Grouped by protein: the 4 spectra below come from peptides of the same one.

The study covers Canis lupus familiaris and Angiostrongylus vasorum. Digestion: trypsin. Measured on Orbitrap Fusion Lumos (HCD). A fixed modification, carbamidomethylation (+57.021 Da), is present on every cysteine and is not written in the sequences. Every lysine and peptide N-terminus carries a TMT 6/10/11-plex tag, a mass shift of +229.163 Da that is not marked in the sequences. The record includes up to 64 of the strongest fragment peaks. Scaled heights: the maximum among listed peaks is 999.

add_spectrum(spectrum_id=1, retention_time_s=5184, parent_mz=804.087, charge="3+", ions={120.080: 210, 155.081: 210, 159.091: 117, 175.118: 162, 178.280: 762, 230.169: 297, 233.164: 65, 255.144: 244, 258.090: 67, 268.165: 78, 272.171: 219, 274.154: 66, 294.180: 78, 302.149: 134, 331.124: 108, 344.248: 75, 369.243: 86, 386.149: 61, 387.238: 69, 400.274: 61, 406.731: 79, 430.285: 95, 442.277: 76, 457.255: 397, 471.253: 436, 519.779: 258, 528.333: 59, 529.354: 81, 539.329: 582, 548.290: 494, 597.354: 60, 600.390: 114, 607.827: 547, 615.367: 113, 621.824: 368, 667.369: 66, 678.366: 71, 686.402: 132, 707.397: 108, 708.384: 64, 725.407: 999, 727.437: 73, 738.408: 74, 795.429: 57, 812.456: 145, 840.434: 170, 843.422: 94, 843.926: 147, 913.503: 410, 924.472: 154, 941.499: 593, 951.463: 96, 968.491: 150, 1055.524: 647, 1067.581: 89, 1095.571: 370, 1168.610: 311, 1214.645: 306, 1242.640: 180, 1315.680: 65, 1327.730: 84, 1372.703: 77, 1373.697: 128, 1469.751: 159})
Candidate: RPSGGAGEPGFISQDWPGLPR (firm)
Fragment annotation:
120.08,imm. F
155.08,int. PG
159.09,imm. W
175.12,y1
230.17,tag ion
255.14,y2-17
268.17,int. PGL
272.17,y2
302.15,int. PGF
331.12,int. SQD
406.73,b7(2+)
442.28,y4
471.25,b8(2+)
519.78,b9(2+)
539.33,y5
548.29,b10(2+)
621.82,b11(2+)
667.37,b5-17
678.37,b12(2+)
708.38,y6-17
725.41,y6
738.41,b6-17
795.43,b7-17
812.46,b7
840.43,y7
843.42,b15(2+)
843.93,b15(2+) iso1
913.50,a8
924.47,b8-17
941.50,b8
951.46,y8-17
968.49,y8
1055.52,y9
1067.58,a10
1095.57,b10
1168.61,y10
1214.65,a11
1242.64,b11
1315.68,y11
1372.70,y12
1373.70,y12 iso1
1469.75,y13

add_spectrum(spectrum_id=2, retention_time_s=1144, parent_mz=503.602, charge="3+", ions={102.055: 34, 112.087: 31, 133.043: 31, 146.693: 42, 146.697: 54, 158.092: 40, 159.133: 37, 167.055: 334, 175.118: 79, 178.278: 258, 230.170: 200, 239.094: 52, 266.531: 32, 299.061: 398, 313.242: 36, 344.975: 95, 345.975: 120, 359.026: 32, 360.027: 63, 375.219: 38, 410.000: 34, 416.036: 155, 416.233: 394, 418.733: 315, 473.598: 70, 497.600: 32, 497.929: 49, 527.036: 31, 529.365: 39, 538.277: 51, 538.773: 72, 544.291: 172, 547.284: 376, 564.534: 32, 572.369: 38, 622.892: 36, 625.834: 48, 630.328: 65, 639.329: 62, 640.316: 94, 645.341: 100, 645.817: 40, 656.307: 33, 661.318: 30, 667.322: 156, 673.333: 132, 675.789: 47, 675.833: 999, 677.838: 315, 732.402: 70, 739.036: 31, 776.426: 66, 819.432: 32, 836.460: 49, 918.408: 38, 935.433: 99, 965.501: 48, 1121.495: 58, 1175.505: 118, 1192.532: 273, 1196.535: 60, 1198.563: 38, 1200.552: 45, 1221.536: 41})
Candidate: ADQESCKGR (firm)
Fragment annotation:
102.06,imm. E
112.09,imm. R-17
133.04,imm. C(cam)
158.09,y1-17
175.12,y1
230.17,tag ion
375.22,y4(2+)
416.23,b2
418.73,y5(2+)
497.60,parent-18(3+)
497.93,parent-17(3+)
538.28,y7-18(2+)
538.77,y7-17(2+)
544.29,b3
547.28,y7(2+)
572.37,y3-17
630.33,b7-18(2+)
639.33,b7(2+)
645.34,a4
656.31,b4-17
673.33,b4
732.40,y4-17
819.43,y5-17
836.46,y5
965.50,y6

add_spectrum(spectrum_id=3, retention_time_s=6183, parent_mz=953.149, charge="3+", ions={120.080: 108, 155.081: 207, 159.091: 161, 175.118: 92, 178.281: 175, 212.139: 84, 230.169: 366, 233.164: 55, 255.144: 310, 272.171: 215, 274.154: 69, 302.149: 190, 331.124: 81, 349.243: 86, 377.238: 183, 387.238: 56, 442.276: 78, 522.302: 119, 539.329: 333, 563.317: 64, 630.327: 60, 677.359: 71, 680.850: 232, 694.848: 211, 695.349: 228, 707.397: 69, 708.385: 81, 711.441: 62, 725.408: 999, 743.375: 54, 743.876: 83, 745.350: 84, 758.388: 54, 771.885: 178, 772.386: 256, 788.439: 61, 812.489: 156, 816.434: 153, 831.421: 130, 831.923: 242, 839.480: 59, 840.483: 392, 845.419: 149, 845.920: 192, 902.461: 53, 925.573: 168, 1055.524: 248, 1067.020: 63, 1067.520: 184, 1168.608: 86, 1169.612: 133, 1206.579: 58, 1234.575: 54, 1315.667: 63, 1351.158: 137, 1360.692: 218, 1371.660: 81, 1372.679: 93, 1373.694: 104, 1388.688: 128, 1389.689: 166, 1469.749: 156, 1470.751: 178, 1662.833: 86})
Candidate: FWNRPSGGAGEPGFISQDWPGLPR (firm)
Fragment annotation:
120.08,imm. F
155.08,int. PG
159.09,imm. W
175.12,y1
230.17,tag ion
255.14,y2-17
272.17,y2
302.15,int. PGF
331.12,int. SQD
349.24,a1
377.24,b1
442.28,y4
522.30,y5-17
539.33,y5
563.32,b2
630.33,b10(2+)
677.36,b3
694.85,b11(2+)
695.35,b11(2+) iso1
708.39,y6-17
725.41,y6
743.38,b12(2+)
743.88,b12(2+) iso1
771.89,b13(2+)
772.39,b13(2+) iso1
816.43,b4-17
845.42,b14(2+)
845.92,b14(2+) iso1
1055.52,y9
1067.02,b18(2+)
1168.61,y10
1315.67,y11
1360.69,a11
1371.66,b11-17
1388.69,b11
1389.69,b11 iso1
1469.75,y13
1470.75,y13 iso1

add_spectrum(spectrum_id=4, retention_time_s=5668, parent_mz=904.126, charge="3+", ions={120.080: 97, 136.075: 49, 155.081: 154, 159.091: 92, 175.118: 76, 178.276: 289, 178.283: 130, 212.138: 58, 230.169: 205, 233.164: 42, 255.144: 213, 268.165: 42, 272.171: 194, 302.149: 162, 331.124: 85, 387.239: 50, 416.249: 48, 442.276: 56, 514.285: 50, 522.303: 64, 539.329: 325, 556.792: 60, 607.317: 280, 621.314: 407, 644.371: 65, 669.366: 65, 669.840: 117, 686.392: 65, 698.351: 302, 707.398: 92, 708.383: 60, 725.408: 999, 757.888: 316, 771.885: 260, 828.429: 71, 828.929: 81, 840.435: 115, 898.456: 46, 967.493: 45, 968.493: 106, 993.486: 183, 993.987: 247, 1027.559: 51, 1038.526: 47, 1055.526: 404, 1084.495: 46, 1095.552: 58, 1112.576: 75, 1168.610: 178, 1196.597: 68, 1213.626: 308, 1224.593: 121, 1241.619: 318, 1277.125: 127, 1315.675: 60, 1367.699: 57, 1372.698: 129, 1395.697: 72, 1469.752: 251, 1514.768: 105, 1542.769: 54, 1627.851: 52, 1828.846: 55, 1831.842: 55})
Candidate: WNRPSGGAGEPGFISQDWPGLPR (firm)
Fragment annotation:
120.08,imm. F
155.08,int. PG
159.09,imm. W
175.12,y1
230.17,tag ion
255.14,y2-17
268.17,int. PGL
272.17,y2
302.15,int. PGF
331.12,int. SQD
416.25,b1
442.28,y4
522.30,y5-17
539.33,y5
556.79,b9(2+)
621.31,b10(2+)
669.37,b3-17
669.84,b11(2+)
686.39,b3
698.35,b12(2+)
708.38,y6-17
725.41,y6
771.89,b13(2+)
828.43,b14(2+)
828.93,b14(2+) iso1
840.44,y7
898.46,parent-17(3+)
967.49,b7-17
968.49,y8
993.49,b17(2+)
993.99,b17(2+) iso1
1038.53,b8-17
1055.53,y9
1095.55,b9-17
1112.58,b9
1168.61,y10
1213.63,a10
1224.59,b10-17
1241.62,b10
1315.68,y11
1367.70,a12
1372.70,y12
1395.70,b12
1469.75,y13
1514.77,a13
1542.77,b13

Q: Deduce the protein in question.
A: Homeobox protein SEBOX (VTN, A0A8I3N567, Canis lupus).

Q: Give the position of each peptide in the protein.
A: ADQESCKGR (19-27), FWNRPSGGAGEPGFISQDWPGLPR (314-337), WNRPSGGAGEPGFISQDWPGLPR (315-337), RPSGGAGEPGFISQDWPGLPR (317-337).

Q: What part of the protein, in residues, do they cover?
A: 5%, that is 33 of 612 residues.